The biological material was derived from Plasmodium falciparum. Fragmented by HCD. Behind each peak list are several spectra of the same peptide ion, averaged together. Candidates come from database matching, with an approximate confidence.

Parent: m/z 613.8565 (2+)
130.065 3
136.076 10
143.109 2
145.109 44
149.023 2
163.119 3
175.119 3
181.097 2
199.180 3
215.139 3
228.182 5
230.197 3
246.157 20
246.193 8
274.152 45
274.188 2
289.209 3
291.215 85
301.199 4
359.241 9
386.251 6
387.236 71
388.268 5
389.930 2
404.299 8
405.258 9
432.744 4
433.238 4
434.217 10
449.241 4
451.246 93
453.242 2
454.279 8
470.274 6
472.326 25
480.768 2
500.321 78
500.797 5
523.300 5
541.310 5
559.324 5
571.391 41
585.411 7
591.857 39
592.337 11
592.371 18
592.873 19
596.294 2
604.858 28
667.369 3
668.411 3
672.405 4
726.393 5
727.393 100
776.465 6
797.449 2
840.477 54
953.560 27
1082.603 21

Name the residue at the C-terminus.
K, lysine.

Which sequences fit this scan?
[+144.1021]-EIILYC[+57.0215]K[+144.1021]
Assignment confidence: 0.99

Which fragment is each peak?
136.076 → imm. Y
145.109 → tag ion
246.157 → a1
274.152 → b1
274.188 → y1-NH3
291.215 → y1
359.241 → a2
387.236 → b2
433.238 → y2-H2O
434.217 → y2-NH3
451.246 → y2
472.326 → a3
500.321 → b3
596.294 → y3-H2O
727.393 → y4
776.465 → b5
840.477 → y5
953.560 → y6